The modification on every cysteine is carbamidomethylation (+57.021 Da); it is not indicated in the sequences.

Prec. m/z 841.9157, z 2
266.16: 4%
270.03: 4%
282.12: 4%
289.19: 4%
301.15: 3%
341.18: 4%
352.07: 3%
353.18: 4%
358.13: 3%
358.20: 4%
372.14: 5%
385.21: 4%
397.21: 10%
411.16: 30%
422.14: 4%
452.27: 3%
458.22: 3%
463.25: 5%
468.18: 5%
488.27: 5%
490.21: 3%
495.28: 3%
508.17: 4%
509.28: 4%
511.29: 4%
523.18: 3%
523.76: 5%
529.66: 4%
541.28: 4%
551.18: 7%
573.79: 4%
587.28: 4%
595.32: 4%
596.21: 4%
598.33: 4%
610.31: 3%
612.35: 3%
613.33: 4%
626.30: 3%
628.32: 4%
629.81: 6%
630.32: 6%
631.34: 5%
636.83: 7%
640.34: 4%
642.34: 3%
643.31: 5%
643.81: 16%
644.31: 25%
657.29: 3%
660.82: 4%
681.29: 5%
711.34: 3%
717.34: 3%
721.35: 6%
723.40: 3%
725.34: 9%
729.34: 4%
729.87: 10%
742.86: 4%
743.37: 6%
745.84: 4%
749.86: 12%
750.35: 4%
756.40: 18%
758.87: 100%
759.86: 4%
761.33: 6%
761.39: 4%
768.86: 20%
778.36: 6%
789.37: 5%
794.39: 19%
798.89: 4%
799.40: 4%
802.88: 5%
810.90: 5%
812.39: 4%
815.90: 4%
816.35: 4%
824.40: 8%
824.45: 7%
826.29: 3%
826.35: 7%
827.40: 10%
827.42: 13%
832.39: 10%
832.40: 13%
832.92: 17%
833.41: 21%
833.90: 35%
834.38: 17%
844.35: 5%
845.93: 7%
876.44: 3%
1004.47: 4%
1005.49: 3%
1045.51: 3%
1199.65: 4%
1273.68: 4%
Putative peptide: SHGEPPREPWLYSK (prob. 99%)
Elemental formula: C77H111N21O22 | Monoisotopic mass: 1681.8213 Da | Error: -2.6 ppm | Share of listed intensity explained: 25% | Bonds covered: 7 of 13 | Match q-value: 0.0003 | Observed mass: 1681.817 Da
Fragment annotation:
282.12 → b3
397.21 → y3
411.16 → b4
490.21 → b5-18
587.28 → b10(2+)
628.32 → y10-17(2+)
636.83 → y10(2+)
643.81 → b11(2+)
644.31 → b11(2+)+i
721.35 → y12-17(2+)
725.34 → b12(2+)
729.87 → y12(2+)
759.86 → b13-18(2+)
768.86 → b13(2+)
832.92 → precursor-18(2+)
833.41 → precursor-17(2+)

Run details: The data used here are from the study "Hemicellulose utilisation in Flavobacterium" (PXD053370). Organism: Flavobacterium sp. F52. Recorded for this sample: strain: DSM2064 (UW101); material: whole cells; medium: minimal A medium with xyloglucan. The peptides come from proteins digested with trypsin. The mass spectrometer was Orbitrap Fusion.